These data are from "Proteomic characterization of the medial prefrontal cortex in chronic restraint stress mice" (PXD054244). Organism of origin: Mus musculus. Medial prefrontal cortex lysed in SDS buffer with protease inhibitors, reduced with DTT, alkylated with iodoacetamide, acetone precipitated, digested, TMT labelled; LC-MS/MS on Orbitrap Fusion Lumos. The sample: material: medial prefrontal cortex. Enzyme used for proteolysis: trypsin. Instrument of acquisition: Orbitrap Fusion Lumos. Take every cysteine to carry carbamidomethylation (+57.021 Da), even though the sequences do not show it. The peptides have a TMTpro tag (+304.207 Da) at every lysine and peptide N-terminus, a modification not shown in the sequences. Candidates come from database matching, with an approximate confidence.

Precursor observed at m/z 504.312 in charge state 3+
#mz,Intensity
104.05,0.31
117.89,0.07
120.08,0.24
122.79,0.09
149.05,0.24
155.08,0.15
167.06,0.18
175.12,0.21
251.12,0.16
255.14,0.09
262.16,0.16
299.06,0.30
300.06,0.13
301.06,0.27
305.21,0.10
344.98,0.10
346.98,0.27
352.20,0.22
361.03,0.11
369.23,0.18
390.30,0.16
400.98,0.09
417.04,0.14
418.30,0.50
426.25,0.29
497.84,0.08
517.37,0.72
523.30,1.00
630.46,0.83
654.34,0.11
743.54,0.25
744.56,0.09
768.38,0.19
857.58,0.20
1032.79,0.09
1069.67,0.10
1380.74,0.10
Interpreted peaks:
y1	175.12
y3	369.23
y4	426.25
y5	523.30
y5²⁺	262.16
y6	654.34
y7	768.38
b1	418.30
b2	517.37
b3	630.46
b4	743.54
b5	857.58
y2-NH3	255.14
y3-NH3	352.20
a1	390.30
int(PG)	155.08
immonium M	104.05
intact tag	305.21
Top candidate: LVLLNMPGPPR
Match confidence: firm, 99%
Formula: C63[13C]7H120N16[15N]2O16S | Monoisotopic mass: 1509.9026 Da | Explained intensity: 66% | Backbone bonds with an ion: 9 of 10 | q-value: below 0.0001 | Observed mass: 1509.914 Da | Residues whose order the peaks leave open: none